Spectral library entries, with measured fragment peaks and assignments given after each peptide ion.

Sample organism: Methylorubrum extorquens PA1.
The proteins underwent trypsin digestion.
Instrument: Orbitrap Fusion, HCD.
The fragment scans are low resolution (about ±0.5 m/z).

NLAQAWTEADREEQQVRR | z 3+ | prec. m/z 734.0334
-----
129.2=121
175.2=353 = y1
183.1=100
200.1=634 = a2
201.2=101
211.0=156 = b2-NH3
226.1=116
228.1=489 = b2
229.1=139
299.2=229 = b3
344.0=131 = y5++
369.2=105
408.3=100 = y6++
472.3=119
489.2=101
498.4=110 = b5
550.9=235 = b10++ or y8++
551.6=127
568.7=149
594.6=372
603.1=131
612.4=168
635.1=174
643.6=132
658.6=525 = y16+++
660.3=164
686.7=112 = y5
690.9=133
695.9=178
696.6=447
699.6=543
708.4=165 = y11++
712.5=239
716.6=139
717.6=112
725.1=183
725.9=110
728.4=394 = p-H2O+++
729.0=723
750.0=147
759.3=162 = y12++
821.6=109
823.0=105
843.8=224
852.2=444 = y13++
866.5=174
878.8=365
879.7=302
887.8=552 = y14++
888.8=105
931.0=100
935.1=146
942.9=446
943.6=261
951.8=502 = y15++
952.6=116
957.6=101
978.3=469
979.0=326
987.3=999 = y16++
988.1=459
1013.9=104 = b17++
1040.2=100
1044.2=106
-----
Confidence: confident, 99%

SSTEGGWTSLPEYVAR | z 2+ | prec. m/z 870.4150
-----
120.2=64
155.3=54
169.2=70
213.2=57
231.0=152
243.9=84
245.9=123
258.2=56 = b3-H2O
281.1=63
288.2=81
301.2=74
316.1=63
345.2=192 = y3
361.3=124
369.1=75
395.4=56
426.1=83
428.3=58
441.3=78
459.3=236
462.2=80 = b5
483.1=90
496.0=84
497.3=70
499.2=56
508.4=66 = y4
513.2=56
542.6=66
548.9=91
556.4=65
590.4=79
598.3=91
623.4=57
627.3=117
633.4=67
637.3=55 = y5
664.6=143
665.5=67
677.3=93 = a7
682.5=128
700.9=63
708.6=59
730.5=59
734.4=999 = y6
735.4=271 = y6 13C
741.2=73
758.4=473
759.5=113
774.6=68
817.3=181
847.6=313 = y7
848.7=86 = y7 13C
924.5=68
934.5=473 = y8
935.6=297 = y8 13C
971.5=75
982.4=397
983.5=73
1035.6=589 = y9
1171.6=68
1221.7=83 = y10
1279.7=120
1335.7=113 = y12
1336.8=85 = y12 13C
-----
Confidence: confident, 99%